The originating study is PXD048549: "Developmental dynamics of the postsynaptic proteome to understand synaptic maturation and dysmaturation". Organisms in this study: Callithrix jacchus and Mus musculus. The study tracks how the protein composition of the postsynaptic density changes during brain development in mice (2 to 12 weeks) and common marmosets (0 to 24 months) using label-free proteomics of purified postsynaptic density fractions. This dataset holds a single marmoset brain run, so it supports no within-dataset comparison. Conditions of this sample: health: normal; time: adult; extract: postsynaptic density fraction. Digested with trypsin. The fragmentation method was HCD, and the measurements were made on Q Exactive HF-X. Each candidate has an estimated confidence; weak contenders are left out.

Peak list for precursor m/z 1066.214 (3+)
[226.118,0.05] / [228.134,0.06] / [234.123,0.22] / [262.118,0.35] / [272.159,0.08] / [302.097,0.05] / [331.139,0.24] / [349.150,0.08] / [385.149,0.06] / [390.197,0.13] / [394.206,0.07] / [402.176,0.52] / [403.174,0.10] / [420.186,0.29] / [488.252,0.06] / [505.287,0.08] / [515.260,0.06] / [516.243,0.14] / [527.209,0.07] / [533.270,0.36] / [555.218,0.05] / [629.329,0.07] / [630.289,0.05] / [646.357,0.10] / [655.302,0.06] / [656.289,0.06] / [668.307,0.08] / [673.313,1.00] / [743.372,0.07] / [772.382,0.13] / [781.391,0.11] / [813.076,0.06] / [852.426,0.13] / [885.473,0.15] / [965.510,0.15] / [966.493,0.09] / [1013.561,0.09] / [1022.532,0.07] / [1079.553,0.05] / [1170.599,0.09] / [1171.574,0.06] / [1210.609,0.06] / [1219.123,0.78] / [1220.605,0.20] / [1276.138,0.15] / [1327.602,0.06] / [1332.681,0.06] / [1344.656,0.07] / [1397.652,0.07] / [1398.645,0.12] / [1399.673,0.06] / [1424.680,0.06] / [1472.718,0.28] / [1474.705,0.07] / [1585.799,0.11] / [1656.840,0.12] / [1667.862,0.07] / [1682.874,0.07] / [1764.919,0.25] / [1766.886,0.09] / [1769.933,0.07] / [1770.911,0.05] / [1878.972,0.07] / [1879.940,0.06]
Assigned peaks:
y6 673.313
y23^2 1219.123
b4-H2O 402.176
b5 533.270
b2 262.118
b4 420.186
y14 1472.718
b3-H2O 331.139
a2 234.123
y8 885.473
y24^2 1276.138
b5-NH3 516.243
y3 390.197
y7 772.382
y16 1656.840
y15 1585.799
b6 646.357
y22^2 1170.599
y9 1013.561
b3 349.150
internal PPQAC(+58.01)I 668.307
internal SAI 272.159
y17 1769.933
b7-NH3 743.372
y12 1344.656
internal PPQA 394.206
internal PADNE 527.209
y25^2 1332.681
internal IN 228.134
y23-NH3^2 1210.609
b5-H2O 515.260
y6-NH3 656.289
y6-H2O 655.302
internal PPQAC(+58.01) 555.218
internal PQ 226.118
Peptide call: NFSAIINPPQAC(+58.01)ILAIGASEDKLVPADNEK
Probability: 99%
Runners-up: none
Chemical formula: C140H226N36O47S
Share of listed intensity explained: 72%